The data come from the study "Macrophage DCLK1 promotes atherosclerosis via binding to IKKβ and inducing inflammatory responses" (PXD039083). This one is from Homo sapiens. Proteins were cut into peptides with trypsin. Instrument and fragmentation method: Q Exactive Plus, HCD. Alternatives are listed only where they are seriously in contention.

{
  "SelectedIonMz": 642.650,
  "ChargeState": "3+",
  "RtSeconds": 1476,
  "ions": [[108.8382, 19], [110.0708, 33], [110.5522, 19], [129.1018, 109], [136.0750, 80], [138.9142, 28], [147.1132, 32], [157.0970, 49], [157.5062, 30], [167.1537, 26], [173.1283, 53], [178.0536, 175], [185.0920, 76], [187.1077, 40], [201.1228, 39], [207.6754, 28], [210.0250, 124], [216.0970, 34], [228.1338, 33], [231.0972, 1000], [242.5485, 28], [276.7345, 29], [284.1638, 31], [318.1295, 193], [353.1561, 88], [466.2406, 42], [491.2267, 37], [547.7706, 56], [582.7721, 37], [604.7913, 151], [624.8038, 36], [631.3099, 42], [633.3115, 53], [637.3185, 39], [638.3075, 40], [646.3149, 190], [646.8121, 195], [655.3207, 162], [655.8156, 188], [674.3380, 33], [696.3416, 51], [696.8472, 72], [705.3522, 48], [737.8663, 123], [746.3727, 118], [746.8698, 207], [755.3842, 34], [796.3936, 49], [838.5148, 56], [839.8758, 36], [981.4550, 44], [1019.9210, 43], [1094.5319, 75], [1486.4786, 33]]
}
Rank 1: TNHIGHTGYLNTVTVSPD (confident, 99%)
Chemical formula: C83H128N24O29; Share of listed intensity explained: 68%; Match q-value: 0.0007; Source protein: Small ribosomal subunit protein RACK1 (RACK1, P63244); Location: 186-203; Organism: Homo sapiens; Cleavage: one end was not made by the enzyme
Labelled peaks: 231.10 [y2], 318.13 [y3], 216.10 [b2], 353.16 [b3], 466.24 [b4], 981.46 [b9], 491.23 [b9++], 1094.53 [b10], 547.77 [b10++], 604.79 [b11++], 655.32 [b12++], 755.38 [b14++], 646.31 [b12-H2O++], 646.81 [b12-NH3++], 696.34 [b13-NH3++], 746.37 [b14-H2O++], 746.87 [b14-NH3++], 796.39 [b15-NH3++], 157.10 [int SP-CO], 173.13 [int TV-CO], 185.09 [int SP], 187.11 [int VS], 201.12 [int TV], 228.13 [int LN], 110.07 [H immonium], 136.08 [Y immonium], 696.85 [b13-NH3++ M+1]